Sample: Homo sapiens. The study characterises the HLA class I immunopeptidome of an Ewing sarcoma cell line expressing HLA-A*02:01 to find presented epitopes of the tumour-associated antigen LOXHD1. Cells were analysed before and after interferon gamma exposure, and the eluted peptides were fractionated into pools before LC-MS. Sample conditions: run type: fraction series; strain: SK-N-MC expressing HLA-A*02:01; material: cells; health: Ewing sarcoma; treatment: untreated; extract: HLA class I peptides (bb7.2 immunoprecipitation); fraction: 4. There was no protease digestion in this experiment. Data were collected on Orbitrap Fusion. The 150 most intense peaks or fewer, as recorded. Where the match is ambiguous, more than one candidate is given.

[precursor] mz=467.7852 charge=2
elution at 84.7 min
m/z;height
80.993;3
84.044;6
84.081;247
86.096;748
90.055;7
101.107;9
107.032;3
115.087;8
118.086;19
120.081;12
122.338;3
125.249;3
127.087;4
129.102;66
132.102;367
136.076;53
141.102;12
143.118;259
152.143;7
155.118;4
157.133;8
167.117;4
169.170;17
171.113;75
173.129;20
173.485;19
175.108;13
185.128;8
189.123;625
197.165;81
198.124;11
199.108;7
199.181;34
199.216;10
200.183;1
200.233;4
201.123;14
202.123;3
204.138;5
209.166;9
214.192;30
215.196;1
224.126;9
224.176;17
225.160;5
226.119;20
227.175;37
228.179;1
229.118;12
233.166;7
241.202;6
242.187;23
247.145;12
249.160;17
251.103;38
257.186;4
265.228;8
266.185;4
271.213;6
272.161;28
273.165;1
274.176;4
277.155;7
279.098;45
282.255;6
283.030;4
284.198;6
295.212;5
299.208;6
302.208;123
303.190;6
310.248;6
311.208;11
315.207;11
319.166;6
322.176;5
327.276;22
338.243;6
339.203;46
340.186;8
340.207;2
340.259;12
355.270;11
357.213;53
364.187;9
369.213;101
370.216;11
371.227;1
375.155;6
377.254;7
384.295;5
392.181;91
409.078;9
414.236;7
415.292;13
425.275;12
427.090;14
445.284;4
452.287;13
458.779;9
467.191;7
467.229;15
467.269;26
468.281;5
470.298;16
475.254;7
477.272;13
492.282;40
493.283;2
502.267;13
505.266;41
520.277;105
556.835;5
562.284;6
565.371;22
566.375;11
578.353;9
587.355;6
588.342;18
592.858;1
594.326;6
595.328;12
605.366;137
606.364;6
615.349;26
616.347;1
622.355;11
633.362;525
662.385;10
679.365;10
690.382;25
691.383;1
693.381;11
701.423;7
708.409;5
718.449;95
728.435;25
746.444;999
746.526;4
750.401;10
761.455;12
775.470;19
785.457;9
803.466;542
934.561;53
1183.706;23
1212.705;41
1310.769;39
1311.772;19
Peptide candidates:
- KLDYILGL (99%)
Modifications: none
Molecular formula: C45H75N9O12
Matched intensity: 78%
From protein: Small ribosomal subunit protein uS4 (RPS9, P46781)
Residues: 93-100
Measured neutral mass: 933.556 Da
Order not fixed by the main ion series: K1-L2
Labelled peaks: 746.444 = b6 | 86.096 = immonium L/I | 189.123 = y2 | 803.466 = b7 | 633.362 = b5 | 132.102 = y1 | 84.081 = immonium K-NH3 | 605.366 = a5 | 302.208 = y3 | 520.277 = b4 | 718.449 = a6 | 392.181 = internal LDY | 171.113 = y2-H2O | 934.561 = parent | 136.076 = immonium Y | 357.213 = b3 | 339.203 = b3-H2O | 279.098 = internal DY | 505.266 = internal LDYI | 492.282 = a4 | 251.103 = internal DY-CO | 227.175 = internal IL | 199.181 = internal IL-CO | 214.192 = a2 | 615.349 = b5-H2O | 728.435 = b6-H2O | 242.187 = b2 | 775.470 = a7 | 249.160 = internal YI-CO | 224.176 = b2-H2O | 502.267 = b4-H2O | 415.292 = y4 | 229.118 = internal LD | 693.381 = y6 | 578.353 = y5 | 785.457 = b7-H2O | 101.107 = a1 | 458.779 = parent-H2O++ | 340.186 = b3-NH3 | 277.155 = internal YI | 284.198 = y3-H2O | 225.160 = b2-NH3 | 340.207 = b3-H2O iso1 | 493.283 = a4 iso1 | 215.196 = a2 iso1 | 616.347 = b5-H2O iso1 | 228.179 = internal IL iso1 | 200.183 = internal IL-CO iso1
Likely also present: SLLGPPPVGV (2+), giving 118.086 = y1 | 175.108 = y2 | 201.123 = b2 | 274.176 = y3 | 371.227 = b4 | 468.281 = b5 | 622.355 = y7 | 662.385 = b7 | 761.455 = b8